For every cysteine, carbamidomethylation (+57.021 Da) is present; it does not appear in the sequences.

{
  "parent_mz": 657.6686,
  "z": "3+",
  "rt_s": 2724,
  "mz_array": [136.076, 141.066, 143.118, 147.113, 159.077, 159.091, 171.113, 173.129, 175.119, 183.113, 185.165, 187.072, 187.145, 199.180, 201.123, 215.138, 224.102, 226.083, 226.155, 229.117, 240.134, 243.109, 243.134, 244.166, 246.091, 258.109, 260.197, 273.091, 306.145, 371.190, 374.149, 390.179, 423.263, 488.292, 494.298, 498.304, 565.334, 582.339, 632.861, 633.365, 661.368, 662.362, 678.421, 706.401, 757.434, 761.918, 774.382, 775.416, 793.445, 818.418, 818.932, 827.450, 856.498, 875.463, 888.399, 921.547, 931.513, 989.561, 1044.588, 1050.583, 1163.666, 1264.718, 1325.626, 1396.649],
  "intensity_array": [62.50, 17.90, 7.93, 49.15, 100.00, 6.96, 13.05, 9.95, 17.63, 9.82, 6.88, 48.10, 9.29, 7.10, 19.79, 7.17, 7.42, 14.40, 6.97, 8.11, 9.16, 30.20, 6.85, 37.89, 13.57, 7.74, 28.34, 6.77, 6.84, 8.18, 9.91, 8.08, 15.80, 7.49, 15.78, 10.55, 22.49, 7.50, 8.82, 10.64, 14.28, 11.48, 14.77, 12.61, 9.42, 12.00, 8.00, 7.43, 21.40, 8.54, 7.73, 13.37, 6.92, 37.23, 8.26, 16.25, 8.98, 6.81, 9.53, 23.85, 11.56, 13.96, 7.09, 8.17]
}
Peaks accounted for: 147.113 is y1 +K | 260.197 is y2 +L | 423.263 is y3 +Y | 494.298 is y4 +A | 565.334 is y5 +A | 678.421 is y6 +I | 793.445 is y7 +D | 921.547 is y8 +K | 1050.583 is y9 +E | 1163.666 is y10 +I | 582.339 is y10++ | 1264.718 is y11 +T | 632.861 is y11++ | 706.401 is y12++ +F | 827.450 is y14++ +NQ | 187.072 is b2 +DA | 761.918 is y13-NH3++ | 818.932 is y14-NH3++ | 159.077 is a2 | 187.145 is internal TI-CO | 201.123 is internal DI-CO | 215.138 is internal TI | 229.117 is internal DI | 243.109 is internal NQ | 243.134 is internal IE | 246.091 is internal MN | 306.145 is internal AAY | 371.190 is internal DIAA | 374.149 is internal MNQ | 390.179 is internal NQF | 136.076 is imm Y | 633.365 is y11++ M+1
Call: DAMNQFTIEKDIAAYLK (confident)
Modified residues: none
Precursor mass error: +1.0 ppm
Backbone bonds with an ion: 14 of 16
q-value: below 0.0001
Protein's organism: Echinococcus multilocularis
Neutral mass: 1969.984 Da
Order not shown by the fragments: D1-A2, N4-Q5

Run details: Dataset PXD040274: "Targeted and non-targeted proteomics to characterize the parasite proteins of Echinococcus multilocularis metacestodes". The sample derives from Echinococcus multilocularis. Digestion of the proteins employed trypsin. The spectra were recorded with HCD fragmentation.